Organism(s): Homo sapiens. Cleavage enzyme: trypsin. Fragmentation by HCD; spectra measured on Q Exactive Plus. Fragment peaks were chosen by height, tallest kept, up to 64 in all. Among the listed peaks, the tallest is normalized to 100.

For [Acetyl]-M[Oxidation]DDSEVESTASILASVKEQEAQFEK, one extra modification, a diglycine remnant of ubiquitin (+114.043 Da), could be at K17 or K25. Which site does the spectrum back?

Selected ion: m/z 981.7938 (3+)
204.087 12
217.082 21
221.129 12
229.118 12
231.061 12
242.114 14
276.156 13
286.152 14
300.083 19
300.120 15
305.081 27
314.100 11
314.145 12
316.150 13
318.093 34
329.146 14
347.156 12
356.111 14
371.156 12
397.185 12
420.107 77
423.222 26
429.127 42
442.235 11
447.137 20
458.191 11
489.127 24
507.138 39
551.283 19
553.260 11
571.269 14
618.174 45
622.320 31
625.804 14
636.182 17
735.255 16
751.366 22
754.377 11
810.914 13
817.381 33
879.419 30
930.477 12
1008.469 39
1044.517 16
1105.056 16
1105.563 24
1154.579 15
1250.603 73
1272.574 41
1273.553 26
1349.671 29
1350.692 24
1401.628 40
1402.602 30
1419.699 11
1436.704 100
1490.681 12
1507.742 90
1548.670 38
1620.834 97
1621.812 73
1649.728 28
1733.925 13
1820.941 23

The modification resides on K17; written in full, [Acetyl]-M[Oxidation]DDSEVESTASILASVK[GG]EQEAQFEK. The observation of y5 at 622.320, y7 at 879.419 and y8 at 1008.469 is consistent with K17 and inconsistent with K25.

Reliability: 90%
Fragment ions: internal SE (217.082), internal EV (229.118), internal DD (231.061), y2 (276.156), internal DDS-H2O (300.083), b2 (305.081), internal SEV (316.150), internal DDS (318.093), internal QEA (329.146), internal STAS (347.156), b3-CH4SO (356.111), b3 (420.107), y3 (423.222), internal DDSE (447.137), internal EQEA (458.191), b4-H2O (489.127), b4 (507.138), y4 (551.283), b5-H2O (618.174), y5 (622.320), y9++ (625.804), b5 (636.182), b6 (735.255), y6 (751.366), y12++ (754.377), y13++ (810.914), y7 (879.419), y8 (1008.469), y19++ (1105.056), y19++ M+1 (1105.563), y20++ (1154.579), y9 (1250.603), y10 (1349.671), y11 (1436.704), y12 (1507.742), y13 (1620.834), y14 (1733.925), y15 (1820.941)